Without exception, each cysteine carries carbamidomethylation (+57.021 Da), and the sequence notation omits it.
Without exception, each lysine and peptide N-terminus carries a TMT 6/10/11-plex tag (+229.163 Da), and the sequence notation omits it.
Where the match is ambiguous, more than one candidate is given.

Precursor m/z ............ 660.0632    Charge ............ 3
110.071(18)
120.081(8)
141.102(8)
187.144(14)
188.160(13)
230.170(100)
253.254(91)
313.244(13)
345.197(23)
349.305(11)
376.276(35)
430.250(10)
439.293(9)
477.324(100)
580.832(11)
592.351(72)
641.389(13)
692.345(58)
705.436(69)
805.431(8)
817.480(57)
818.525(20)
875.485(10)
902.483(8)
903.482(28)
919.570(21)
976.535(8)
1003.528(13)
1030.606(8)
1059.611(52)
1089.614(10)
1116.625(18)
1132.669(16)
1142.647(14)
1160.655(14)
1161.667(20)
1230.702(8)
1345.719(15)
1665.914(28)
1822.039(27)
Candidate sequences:
#1 DKDLETIIDTK [very strong]
PTMs: only the fixed ones
Theoretical neutral mass: 1977.1603 Da
Cleavages seen: 8 of 10
From protein: Vitellogenin domain-containing protein (MGAL_10B068583, A0A8B6DJL7)
Precursor neutral mass: 1977.168 Da
Labelled peaks: {"intact tag": 230.170, "b1": 345.197, "y1": 376.276, "y2": 477.324, "b6(2+)": 580.832, "y3": 592.351, "y4": 705.436, "b3": 817.480, "y5": 818.525, "y6": 919.570, "y7-H2O": 1030.606, "b5": 1059.611, "a6": 1132.669, "b6-H2O": 1142.647, "b6": 1160.655}

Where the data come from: Sample source (organism): Mytilus galloprovincialis. The proteins were cleaved with trypsin. Run on LTQ Orbitrap Elite.